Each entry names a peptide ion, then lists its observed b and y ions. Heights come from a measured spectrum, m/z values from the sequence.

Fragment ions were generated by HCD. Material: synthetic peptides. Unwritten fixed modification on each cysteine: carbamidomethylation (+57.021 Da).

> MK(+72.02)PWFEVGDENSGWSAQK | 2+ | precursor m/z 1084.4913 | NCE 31
147.113=118 "y1", 275.171=123 "y2", 332.164=1000 "b2", 346.208=140 "y3", 429.217=135 "b3", 433.241=391 "y4", 561.247=220 "y10(2+)", 615.296=51 "b4", 619.320=52 "y5", 676.341=85 "y6",
762.364=95 "b5", 763.373=187 "y7", 777.347=78 "y14(2+)", 870.387=21 "y15(2+)", 877.416=211 "y8", 891.407=68 "b6", 911.891=9 "b15(2+)", 918.913=748 "y16(2+)", 990.475=70 "b7", 1006.459=168 "y9",
1011.439=7 "b17(2+)", 1018.971=89 "y17(2+)", 1047.497=11 "b8", 1121.486=162 "y10", 1178.507=674 "y11", 1277.576=328 "y12", 1405.609=18 "b11", 1406.618=264 "y13", 1549.663=15 "b13", 1553.687=311 "y14",
1739.766=38 "y15", 1822.774=4 "b15", 1836.819=282 "y16"

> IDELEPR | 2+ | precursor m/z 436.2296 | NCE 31
175.119=231 "y1", 229.118=471 "b2", 257.653=10 "y4(2+)", 272.172=721 "y2", 358.161=158 "b3", 379.688=2 "y6(2+)", 401.214=207 "y3", 471.245=6 "b4", 514.298=343 "y4", 600.288=3 "b5",
643.341=787 "y5", 758.368=1000 "y6"

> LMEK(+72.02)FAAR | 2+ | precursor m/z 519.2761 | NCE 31
175.119=481 "y1", 245.132=161 "b2", 246.156=76 "y2", 317.193=236 "y3", 332.692=95 "y5(2+)", 374.174=67 "b3", 396.702=6 "b6(2+)", 397.214=144 "y6(2+)", 432.220=13 "b7(2+)", 462.734=90 "y7(2+)",
464.262=428 "y4", 664.378=487 "y5", 721.359=23 "b5", 792.396=13 "b6", 793.420=1000 "y6", 924.461=379 "y7"

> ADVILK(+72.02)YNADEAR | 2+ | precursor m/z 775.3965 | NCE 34
175.119=101 "y1", 187.071=77 "b2", 246.156=157 "y2", 286.140=683 "b3", 375.199=214 "y3", 399.224=251 "b4", 490.226=68 "y4", 512.308=55 "b5", 519.746=34 "y8(2+)", 561.263=94 "y5",
576.288=18 "y9(2+)", 652.822=5 "b11(2+)", 675.306=319 "y6", 712.424=23 "b6", 838.369=1000 "y7", 875.487=3 "b7", 1038.485=893 "y8", 1151.569=867 "y9", 1264.653=198 "y10", 1304.637=8 "b11",
1363.722=15 "y11"

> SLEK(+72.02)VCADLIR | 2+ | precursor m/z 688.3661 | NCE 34
175.119=1000 "y1", 201.123=626 "b2", 288.203=185 "y2", 330.166=234 "b3", 401.287=149 "y3", 530.282=83 "b4", 587.351=93 "y5"

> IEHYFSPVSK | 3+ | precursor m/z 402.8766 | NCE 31
147.113=353 "y1", 215.637=478 "y4(2+)", 234.145=1000 "y2", 243.134=82 "b2", 259.153=44 "y5(2+)", 333.213=335 "y3", 345.666=15 "b5(2+)", 380.193=326 "b3", 389.182=86 "b6(2+)", 414.219=37 "y7(2+)",
430.266=742 "y4", 437.708=49 "b7(2+)", 482.748=172 "y8(2+)", 517.298=428 "y5", 543.256=105 "b4", 547.269=109 "y9(2+)", 664.366=172 "y6", 690.325=168 "b5", 777.357=194 "b6", 827.430=331 "y7"

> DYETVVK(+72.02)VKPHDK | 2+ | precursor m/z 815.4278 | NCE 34
147.113=145 "y1", 262.140=190 "y2", 279.098=593 "b2", 399.199=127 "y3", 408.140=222 "b3", 496.251=1000 "y4", 509.188=325 "b4", 511.803=61 "y8(2+)", 561.338=91 "y9(2+)", 608.256=97 "b5",
611.861=112 "y10(2+)", 624.346=424 "y5", 707.325=79 "b6", 723.415=238 "y6", 907.441=86 "b7", 923.531=627 "y7", 1022.599=748 "y8", 1121.668=248 "y9", 1222.715=284 "y10", 1351.758=88 "y11"

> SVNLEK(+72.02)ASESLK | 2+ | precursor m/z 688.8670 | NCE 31
147.113=1000 "y1", 187.108=926 "b2", 260.197=125 "y2", 301.151=529 "b3", 347.229=947 "y3", 414.235=220 "b4", 476.271=57 "y4", 543.277=105 "b5", 563.304=511 "y5", 595.817=53 "y10(2+)",
634.341=565 "y6", 645.351=801 "y11(2+)", 743.393=295 "b6", 834.457=927 "y7", 901.463=112 "b8", 963.499=810 "y8", 1076.583=137 "y9", 1117.537=26 "b10", 1190.626=288 "y10"

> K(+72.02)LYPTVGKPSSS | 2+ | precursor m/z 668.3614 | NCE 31
106.050=5 "y1", 193.082=43 "y2", 280.114=18 "y3", 314.207=1000 "b2", 331.179=4 "y7(2+)", 377.167=392 "y4", 430.230=366 "y9(2+)", 477.271=910 "b3", 480.282=13 "b8(2+)", 505.262=95 "y5",
511.761=65 "y10(2+)", 562.283=220 "y6", 568.303=44 "y11(2+)", 661.352=188 "y7", 762.399=199 "y8", 774.440=4 "b6", 831.461=22 "b7", 859.452=864 "y9", 959.556=15 "b8", 1022.515=341 "y10",
1135.599=10 "y11"

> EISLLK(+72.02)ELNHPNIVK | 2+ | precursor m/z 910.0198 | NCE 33
147.113=417 "y1", 243.134=314 "b2", 246.181=212 "y2", 330.166=510 "b3", 359.265=76 "y3", 443.250=443 "b4", 473.308=94 "y4", 556.334=115 "b5", 570.361=1000 "y5", 632.356=145 "y10(2+)",
688.898=101 "y11(2+)", 707.420=206 "y6", 745.440=47 "y12(2+)", 756.450=56 "b6", 787.433=28 "b13(2+)", 788.956=59 "y13(2+)", 821.463=230 "y7", 885.493=40 "b7", 934.547=349 "y8", 1063.589=494 "y9",
1249.679=90 "b10", 1263.706=757 "y10", 1376.790=389 "y11", 1460.774=60 "b12", 1489.874=55 "y12", 1573.858=31 "b13", 1576.906=158 "y13", 1672.927=27 "b14"

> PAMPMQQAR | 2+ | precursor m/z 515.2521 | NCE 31
169.097=1000 "b2", 175.119=179 "y1", 246.156=25 "y2", 300.138=135 "b3", 317.160=5 "y5(2+)", 365.687=185 "y6(2+)", 374.215=44 "y3", 397.190=13 "b4", 431.207=53 "y7(2+)", 466.726=3 "y8(2+)",
502.273=79 "y4", 528.231=18 "b5", 633.314=91 "y5", 656.289=2 "b6", 730.366=913 "y6", 855.385=2 "b8", 861.407=260 "y7", 932.444=170 "y8"

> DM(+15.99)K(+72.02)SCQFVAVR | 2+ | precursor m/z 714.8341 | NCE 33
175.119=1000 "y1", 263.070=451 "b2", 274.187=300 "y2", 345.224=978 "y3", 444.293=436 "y4", 463.186=403 "b3", 550.218=78 "b4", 591.361=448 "y5", 719.420=450 "y6"

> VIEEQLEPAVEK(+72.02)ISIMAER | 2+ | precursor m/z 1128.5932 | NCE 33
175.119=83 "y1", 213.160=185 "b2", 304.162=12 "y2", 342.202=111 "b3", 375.199=42 "y3", 471.245=72 "b4", 506.239=94 "y4", 599.304=86 "b5", 619.323=28 "y5", 706.355=140 "y6",
708.382=26 "y12(2+)", 712.388=37 "b6", 819.435=72 "b14(2+)", 819.439=72 "y7", 829.445=62 "y14(2+)", 841.430=23 "b7", 1019.555=95 "y8", 1148.598=145 "y9", 1247.666=60 "y10", 1318.703=41 "y11",
1415.756=1000 "y12", 1544.799=367 "y13", 1657.883=104 "y14", 1785.942=19 "y15"